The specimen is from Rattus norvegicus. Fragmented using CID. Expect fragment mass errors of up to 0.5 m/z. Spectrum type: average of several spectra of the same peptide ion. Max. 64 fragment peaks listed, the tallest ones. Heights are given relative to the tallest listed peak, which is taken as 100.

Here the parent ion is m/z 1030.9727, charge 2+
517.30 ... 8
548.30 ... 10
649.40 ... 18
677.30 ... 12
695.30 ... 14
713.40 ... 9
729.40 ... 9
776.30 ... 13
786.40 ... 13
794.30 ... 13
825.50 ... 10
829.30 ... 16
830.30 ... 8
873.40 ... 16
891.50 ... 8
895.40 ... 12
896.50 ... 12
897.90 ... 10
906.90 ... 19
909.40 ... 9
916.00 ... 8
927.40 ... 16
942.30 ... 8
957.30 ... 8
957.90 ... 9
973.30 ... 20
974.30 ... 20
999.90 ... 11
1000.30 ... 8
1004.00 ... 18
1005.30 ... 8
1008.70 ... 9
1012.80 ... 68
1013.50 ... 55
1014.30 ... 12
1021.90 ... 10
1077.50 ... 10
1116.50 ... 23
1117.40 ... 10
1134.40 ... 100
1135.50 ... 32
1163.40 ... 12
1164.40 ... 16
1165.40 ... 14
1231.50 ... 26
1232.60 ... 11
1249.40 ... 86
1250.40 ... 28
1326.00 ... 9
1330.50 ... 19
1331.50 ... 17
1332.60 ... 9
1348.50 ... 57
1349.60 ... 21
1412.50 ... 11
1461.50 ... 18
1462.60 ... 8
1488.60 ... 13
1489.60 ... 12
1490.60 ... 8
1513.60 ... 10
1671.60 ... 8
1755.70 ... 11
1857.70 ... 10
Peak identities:
y5: 548.30
y6: 649.40
y7: 786.40
y8: 873.40
y9: 974.30
y10: 1077.50
y11: 1134.40
y12: 1249.40
y13: 1348.50
y14: 1461.50
y16 2+: 825.50
y17 2+: 906.90
b6: 713.40
b8: 927.40
b13: 1412.50
b14: 1513.60
b16: 1671.60
b17: 1857.70
y11-H2O: 1116.50
y12-H2O: 1231.50
y13-H2O: 1330.50
b6-H2O: 695.30
b7-H2O: 794.30
b8-H2O: 909.40
b18 2+ or y18 2+: 957.90
precursor-H2O 2+: 1021.90
y11-H2O isotope: 1117.40
y11 isotope: 1135.50
y12-H2O isotope: 1232.60
y12 isotope: 1250.40
y13-H2O isotope: 1331.50
y13 isotope: 1349.60
y14 isotope: 1462.60
Assignment: FTYSTLVDGCTSHTGTWGK (prob. 0.99)
PTMs: none
Calculated mass: 2059.9309 Da
Cleavages seen: 14 of 18
Organism: Rattus norvegicus